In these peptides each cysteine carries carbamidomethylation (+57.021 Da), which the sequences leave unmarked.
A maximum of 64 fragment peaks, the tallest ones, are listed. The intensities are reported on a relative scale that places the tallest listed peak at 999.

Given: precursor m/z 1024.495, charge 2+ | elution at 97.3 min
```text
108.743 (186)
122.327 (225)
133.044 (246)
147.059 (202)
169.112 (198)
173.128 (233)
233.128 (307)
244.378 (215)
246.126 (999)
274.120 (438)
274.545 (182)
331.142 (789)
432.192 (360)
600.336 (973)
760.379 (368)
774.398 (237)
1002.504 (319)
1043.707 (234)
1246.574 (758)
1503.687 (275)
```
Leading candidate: CLGTLGTVDEDLSSPENLK
Confidence: 90%
Modifications: only the fixed ones
Molecular formula: C85H142N22O34S
Calculated monoisotopic mass: 2046.9780 Da
Cleavages seen: 7 of 18
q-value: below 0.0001
Source protein: Testis-expressed protein 10 (Tex10, Q3URQ0)
Location: 299-317
Organism: Mus musculus
Neutral mass: 2046.975 Da
Order not fixed by the main ion series: C1-L2, L5-V8, D9-E10, D11-L12, P15-K19
Assigned peaks:
246.13	a2
600.34	y5
331.14	b3
1246.57	y11
274.12	b2
432.19	b4
1002.50	y9
133.04	a1
774.40	y7

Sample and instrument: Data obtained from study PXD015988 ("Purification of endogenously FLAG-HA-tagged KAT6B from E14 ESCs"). The sample was obtained from Mus musculus. Sample conditions: strain: E14 embryonic stem cells; material: nuclear extract; genotype: endogenous N-terminal FLAG-HA-tagged Kat6b; treatment: FLAG affinity purification, bait KAT6B; extract: anti-FLAG pull-down eluate, in-gel trypsin digest. The peptides result from digestion with trypsin. Instrument: Orbitrap Fusion Lumos (fragmentation by HCD).